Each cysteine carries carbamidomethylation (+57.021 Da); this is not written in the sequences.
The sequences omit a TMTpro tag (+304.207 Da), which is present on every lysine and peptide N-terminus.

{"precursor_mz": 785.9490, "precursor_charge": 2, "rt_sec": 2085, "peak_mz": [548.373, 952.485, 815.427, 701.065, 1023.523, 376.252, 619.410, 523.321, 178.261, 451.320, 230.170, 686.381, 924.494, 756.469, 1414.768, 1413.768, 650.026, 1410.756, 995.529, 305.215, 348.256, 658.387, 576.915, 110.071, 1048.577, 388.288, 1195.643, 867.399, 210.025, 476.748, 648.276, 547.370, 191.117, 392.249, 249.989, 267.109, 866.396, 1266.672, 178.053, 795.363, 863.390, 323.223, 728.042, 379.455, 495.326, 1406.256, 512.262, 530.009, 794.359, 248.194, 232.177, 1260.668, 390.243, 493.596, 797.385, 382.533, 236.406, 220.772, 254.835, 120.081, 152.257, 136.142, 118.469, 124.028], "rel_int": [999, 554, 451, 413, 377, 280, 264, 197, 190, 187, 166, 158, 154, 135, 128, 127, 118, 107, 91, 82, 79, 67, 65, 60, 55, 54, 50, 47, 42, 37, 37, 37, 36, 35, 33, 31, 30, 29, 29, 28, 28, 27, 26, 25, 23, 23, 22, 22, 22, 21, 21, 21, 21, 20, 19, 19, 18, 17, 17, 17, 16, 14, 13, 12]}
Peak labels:
m/z 451.320: y1 +K
m/z 548.373: y2 +P
m/z 619.410: y3 +A
m/z 756.469: y4 +H
m/z 1048.577: y6 +YE
m/z 1195.643: y7 +F
m/z 376.252: b1 +A
m/z 523.321: b2 +F
m/z 686.381: b3 +Y
m/z 815.427: b4 +E
m/z 952.485: b5 +H
m/z 476.748: b5++
m/z 1023.523: b6 +A
m/z 512.262: b6++
m/z 348.256: a1
m/z 495.326: a2
m/z 658.387: a3
m/z 924.494: a5
m/z 995.529: a6
m/z 267.109: int(EH)
m/z 110.071: immonium H
m/z 120.081: immonium F
m/z 305.215: tag ion
Best match: AFYEHAPK
Confidence in the match: 99%
Competing matches: none
Modifications: only the fixed ones
Backbone bonds with an ion: 7 of 7
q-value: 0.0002
From protein: Complement C3 (C3, P01027)
Residues: 209-216
Species: Mus musculus
Observed mass: 1569.883 Da
Residues the ladder does not order: none

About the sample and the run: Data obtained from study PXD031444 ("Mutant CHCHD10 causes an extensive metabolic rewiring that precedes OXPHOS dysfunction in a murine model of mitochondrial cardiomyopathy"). Sample from Mus musculus. Recorded for this sample: material: heart. Enzymatic digestion was performed using trypsin. The instrument in this experiment was Orbitrap Fusion Lumos; ions were fragmented by HCD.